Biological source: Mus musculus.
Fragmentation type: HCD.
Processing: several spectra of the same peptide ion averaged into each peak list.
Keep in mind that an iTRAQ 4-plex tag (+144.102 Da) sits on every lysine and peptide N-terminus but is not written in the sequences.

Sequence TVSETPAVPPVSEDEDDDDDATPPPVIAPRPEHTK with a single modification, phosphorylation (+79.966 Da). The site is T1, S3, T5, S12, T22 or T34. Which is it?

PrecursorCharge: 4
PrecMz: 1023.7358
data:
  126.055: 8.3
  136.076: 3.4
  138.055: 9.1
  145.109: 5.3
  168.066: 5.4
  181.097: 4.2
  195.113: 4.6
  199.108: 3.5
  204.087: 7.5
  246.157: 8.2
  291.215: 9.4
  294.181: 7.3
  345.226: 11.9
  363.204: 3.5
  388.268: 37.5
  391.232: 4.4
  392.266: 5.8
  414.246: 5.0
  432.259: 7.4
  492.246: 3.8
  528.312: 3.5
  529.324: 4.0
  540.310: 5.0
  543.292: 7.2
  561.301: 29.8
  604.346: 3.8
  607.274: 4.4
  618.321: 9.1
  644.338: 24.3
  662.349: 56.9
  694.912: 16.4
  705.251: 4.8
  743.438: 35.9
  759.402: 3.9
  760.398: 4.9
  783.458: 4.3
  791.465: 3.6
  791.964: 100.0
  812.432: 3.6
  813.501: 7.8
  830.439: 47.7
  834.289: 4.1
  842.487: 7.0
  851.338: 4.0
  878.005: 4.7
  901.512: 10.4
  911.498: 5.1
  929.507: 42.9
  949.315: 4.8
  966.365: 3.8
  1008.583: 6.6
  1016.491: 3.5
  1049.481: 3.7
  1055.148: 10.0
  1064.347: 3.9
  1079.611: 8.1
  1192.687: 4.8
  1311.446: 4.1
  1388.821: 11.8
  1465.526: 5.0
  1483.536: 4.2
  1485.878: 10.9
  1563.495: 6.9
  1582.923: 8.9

The modified site is S12, giving TVSETPAVPPVS[+79.9663]EDEDDDDDATPPPVIAPRPEHTK. A fit to b7 at 830.439, b8 at 929.507 and y27 3+ at 1055.148 is obtained with S12 and not with T5. Putting the modification on S12 matches b4 at 561.301, b7 at 830.439 and b8 at 929.507; putting it on S3 does not. Compatible with y14 2+ at 842.487 and y15 2+ at 878.005: S12. Not compatible: T22.

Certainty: 0.95
Peak labels: y13 2+ = 791.964 | b5 = 662.349 | b7 = 830.439 | b8 = 929.507 | y12 2+ = 743.438 | b4 = 561.301 | b5-H2O = 644.338 | y11 2+ = 694.912 | b2 = 345.226 | y11 = 1388.821 | y12 = 1485.878 | a8 = 901.512 | y27 3+ = 1055.148 | y1 = 291.215 | y13 = 1582.923 | b1 = 246.157 | y8 = 1079.611 | b3 = 432.259 | int VPP = 294.181 | b4-H2O = 543.292 | y14 2+ = 842.487 | y2 = 392.266 | tag ion = 145.109 | y8 2+ = 540.310 | b3-H2O = 414.246 | int PPVS[+79.9663]ED = 705.251 | y9 = 1192.687 | y15 2+ = 878.005 | int PP = 195.113 | int PPPV = 391.232 | y13-NH3 2+ = 783.458 | int TP-H2O = 181.097 | y3 = 529.324 | b6 = 759.402 | b7-H2O = 812.432 | y13 3+ = 528.312 | int TP = 199.108